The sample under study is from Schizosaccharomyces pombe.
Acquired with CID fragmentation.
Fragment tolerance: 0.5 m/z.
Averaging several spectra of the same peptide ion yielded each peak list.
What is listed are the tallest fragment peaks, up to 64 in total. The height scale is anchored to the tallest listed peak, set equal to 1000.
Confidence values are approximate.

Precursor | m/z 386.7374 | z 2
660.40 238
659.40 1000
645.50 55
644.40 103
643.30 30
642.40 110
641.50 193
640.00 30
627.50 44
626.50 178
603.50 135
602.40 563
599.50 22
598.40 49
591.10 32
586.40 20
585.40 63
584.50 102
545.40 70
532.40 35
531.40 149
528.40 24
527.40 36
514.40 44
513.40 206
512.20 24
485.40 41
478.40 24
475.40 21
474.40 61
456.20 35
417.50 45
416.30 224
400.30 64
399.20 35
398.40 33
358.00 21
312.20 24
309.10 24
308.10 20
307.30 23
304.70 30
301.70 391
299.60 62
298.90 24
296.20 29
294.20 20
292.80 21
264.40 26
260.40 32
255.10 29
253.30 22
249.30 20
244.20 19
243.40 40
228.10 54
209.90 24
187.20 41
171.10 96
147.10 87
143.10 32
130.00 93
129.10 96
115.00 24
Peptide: LGGERLK
Probability correct: 0.99
Lower-ranked matches: none
Modifications: none
Chemical formula: C33H61N11O10
Share of listed intensity explained: 64%
Bonds covered: 6 of 6
Protein: Phosphoglycerate mutase (gpm1, P36623)
Order not fixed by the main ion series: none
Annotated peaks: 147.10 y1, 416.30 y3, 545.40 y4, 602.40 y5, 301.70 y5++, 659.40 y6, 171.10 b2, 228.10 b3, 513.40 b5, 626.50 b6, 129.10 y1-H2O, 527.40 y4-H2O, 143.10 a2, 598.40 a6, 514.40 b5 isotope, 603.50 y5 isotope, 627.50 b6 isotope, 660.40 y6 isotope